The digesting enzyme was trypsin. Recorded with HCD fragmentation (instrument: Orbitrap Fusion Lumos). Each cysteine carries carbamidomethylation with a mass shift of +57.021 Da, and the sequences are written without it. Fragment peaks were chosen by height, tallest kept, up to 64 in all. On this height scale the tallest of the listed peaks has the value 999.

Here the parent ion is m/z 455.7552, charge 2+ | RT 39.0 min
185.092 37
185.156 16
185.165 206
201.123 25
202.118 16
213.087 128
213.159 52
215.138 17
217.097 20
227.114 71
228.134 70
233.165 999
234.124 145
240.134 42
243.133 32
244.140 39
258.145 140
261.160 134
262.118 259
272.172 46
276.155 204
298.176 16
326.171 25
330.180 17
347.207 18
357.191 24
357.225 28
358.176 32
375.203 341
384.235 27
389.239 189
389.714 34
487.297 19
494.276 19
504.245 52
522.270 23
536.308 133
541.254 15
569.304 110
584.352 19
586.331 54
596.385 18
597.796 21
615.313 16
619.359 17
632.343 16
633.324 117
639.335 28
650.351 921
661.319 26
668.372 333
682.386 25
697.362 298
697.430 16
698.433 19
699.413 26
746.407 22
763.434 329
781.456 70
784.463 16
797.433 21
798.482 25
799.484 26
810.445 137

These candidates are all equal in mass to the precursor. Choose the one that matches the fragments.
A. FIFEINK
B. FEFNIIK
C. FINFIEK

C
Per candidate, the matched b and y ions number 3 for A, 1 for B and 8 for C.

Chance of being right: 99%
Fragment assignments:
ion	m/z
int(IE-CO)	215.14
int(IN)	228.13
a2	233.17
int(NF-CO)	234.12
int(IE)	243.13
y2-H2O	258.15
b2	261.16
int(NF)	262.12
y2	276.16
a3	347.21
b3-H2O	357.19
b3-NH3	358.18
b3	375.20
y3	389.24
a4	494.28
int(NFIE)	504.25
b4	522.27
y4	536.31
y5-H2O	632.34
y5-NH3	633.32
y5	650.35
y6-NH3	746.41
y6	763.43